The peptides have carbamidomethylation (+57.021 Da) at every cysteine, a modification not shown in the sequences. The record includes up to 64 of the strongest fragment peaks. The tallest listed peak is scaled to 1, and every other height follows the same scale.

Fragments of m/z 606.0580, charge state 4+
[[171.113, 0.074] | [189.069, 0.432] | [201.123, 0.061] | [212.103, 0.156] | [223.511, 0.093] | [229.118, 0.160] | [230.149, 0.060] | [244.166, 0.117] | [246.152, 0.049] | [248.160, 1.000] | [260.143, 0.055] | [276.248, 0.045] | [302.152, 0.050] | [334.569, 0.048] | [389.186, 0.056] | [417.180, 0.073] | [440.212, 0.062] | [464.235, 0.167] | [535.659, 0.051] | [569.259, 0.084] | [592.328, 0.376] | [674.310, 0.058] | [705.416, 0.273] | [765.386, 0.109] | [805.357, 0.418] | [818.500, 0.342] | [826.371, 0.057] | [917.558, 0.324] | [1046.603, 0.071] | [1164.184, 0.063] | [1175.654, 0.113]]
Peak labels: {"y2 +TK": 248.16, "y4 +TD": 464.24, "y5 +K": 592.33, "y6 +I": 705.42, "y7 +I": 818.50, "y8 +V": 917.56, "y9 +E": 1046.60, "y10 +E": 1175.65, "b2 +MG": 189.07, "b3 +L": 302.15, "b4 +D": 417.18, "b7 +MKE": 805.36, "y2-H2O": 230.15, "a4": 389.19, "int(GL)": 171.11, "int(LD-CO)": 201.12, "int(PN)": 212.10, "int(LD)": 229.12, "int(MK)": 260.14, "int(PNVE)": 440.21, "int(PNVEE)": 569.26}
Proposed peptides:
- MGLDMKEMPNVEEVIIKTDTK 99%
Chemical formula: C103H177N25O35S3
Share of listed intensity explained: 86%
Source protein: Nascent polypeptide-associated complex protein (nac, A0A060HKS4)
Organism: Nitrososphaera viennensis

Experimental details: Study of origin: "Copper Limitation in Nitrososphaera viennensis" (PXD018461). The sample was taken from Nitrososphaera viennensis EN76. Conditions of this sample: strain: EN76; material: cells; treatment: copper limitation (TETA chelator); time: 13 days; extract: TRIzol protein extract. Protease: trypsin. Recorded on Q Exactive Plus. Note that fragments of known charge are reported as if singly charged.